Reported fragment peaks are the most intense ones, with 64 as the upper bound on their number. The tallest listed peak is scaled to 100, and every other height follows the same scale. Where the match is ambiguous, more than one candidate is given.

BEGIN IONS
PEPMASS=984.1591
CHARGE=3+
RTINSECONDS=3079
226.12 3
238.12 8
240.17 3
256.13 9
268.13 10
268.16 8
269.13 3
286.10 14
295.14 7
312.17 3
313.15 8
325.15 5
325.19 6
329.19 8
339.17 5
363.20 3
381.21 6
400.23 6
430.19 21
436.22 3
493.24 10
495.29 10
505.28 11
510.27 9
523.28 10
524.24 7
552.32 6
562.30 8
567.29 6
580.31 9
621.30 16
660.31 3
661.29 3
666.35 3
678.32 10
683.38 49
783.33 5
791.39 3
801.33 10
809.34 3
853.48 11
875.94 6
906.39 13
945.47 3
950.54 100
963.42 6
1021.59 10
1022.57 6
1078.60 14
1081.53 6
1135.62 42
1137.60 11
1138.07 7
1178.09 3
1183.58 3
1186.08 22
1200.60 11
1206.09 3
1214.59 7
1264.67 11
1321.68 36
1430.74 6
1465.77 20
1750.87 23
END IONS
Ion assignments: no assignments
Matches: no confident match

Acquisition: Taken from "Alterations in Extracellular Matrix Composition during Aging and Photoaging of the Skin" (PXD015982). The sample originates from Homo sapiens. The study examines how intrinsic aging and photoaging change the proteomic composition of the human dermal extracellular matrix. Skin from six donors in two groups (likely young and aged) was sampled at the hip, the inner arm (sun-protected) and the forearm (sun-exposed). Each sample was split into sequential cellular, soluble ECM and insoluble ECM fractions, which were analysed separately. The sample: material: skin, inner arm (sun-protected); extract: insoluble ECM fraction (CNBr digest). The protease used was trypsin. Mass spectrometer: LTQ Orbitrap Velos.